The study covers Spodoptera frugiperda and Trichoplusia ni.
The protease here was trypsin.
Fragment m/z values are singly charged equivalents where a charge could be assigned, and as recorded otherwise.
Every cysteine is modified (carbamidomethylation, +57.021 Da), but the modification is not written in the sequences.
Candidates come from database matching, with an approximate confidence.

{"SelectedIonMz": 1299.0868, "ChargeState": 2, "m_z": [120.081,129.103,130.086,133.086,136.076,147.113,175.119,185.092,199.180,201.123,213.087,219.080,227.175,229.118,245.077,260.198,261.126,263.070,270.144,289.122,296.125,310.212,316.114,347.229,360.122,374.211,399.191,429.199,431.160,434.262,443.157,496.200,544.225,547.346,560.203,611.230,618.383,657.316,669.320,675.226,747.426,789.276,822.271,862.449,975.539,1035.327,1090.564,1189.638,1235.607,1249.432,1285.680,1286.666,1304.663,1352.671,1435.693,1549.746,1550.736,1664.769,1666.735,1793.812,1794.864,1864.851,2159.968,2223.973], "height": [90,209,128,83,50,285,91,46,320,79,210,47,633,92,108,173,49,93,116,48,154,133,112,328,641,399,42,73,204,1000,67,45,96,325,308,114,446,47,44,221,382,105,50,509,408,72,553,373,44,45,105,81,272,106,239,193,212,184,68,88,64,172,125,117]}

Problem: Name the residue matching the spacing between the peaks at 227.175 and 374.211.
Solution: Spacing 147.036 -> methionine (M) with oxidation, residue mass 147.035.

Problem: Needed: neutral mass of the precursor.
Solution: The expression (m/z − 1.00728) × 2 evaluates to 2596.159 Da.

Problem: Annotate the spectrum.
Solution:
mz,ion
129.103,y1-H2O
130.086,y1-NH3
147.113,y1
185.092,PD-CO internal
199.180,a2
201.123,IS internal
213.087,PD internal
219.080,M(+15.99)A internal
227.175,b2
229.118,DI internal
245.077,ED internal
260.198,y2
261.126,LM(+15.99) internal
263.070,DM(+15.99) internal
310.212,b3-CH4SO
316.114,AED internal
347.229,y3
360.122,M(+15.99)PD internal
374.211,b3
429.199,IDEA internal
431.160,PDM(+15.99)A internal
434.262,y4
547.346,y5
560.203,PDM(+15.99)AE internal
618.383,y6
675.226,PDM(+15.99)AED internal
747.426,y7
862.449,y8
975.539,y9
1090.564,y10
1189.638,y11
1304.663,y12
1435.693,y13
1549.746,y14
1550.736,y14 isotope
1664.769,y15
1793.812,y16
1864.851,y17
2159.968,y20-CH4SO
2223.973,y20

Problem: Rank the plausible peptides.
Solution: LLM(+15.99)PDM(+15.99)AEDNMDVDIDEAISSLK
Chance of being right: 99%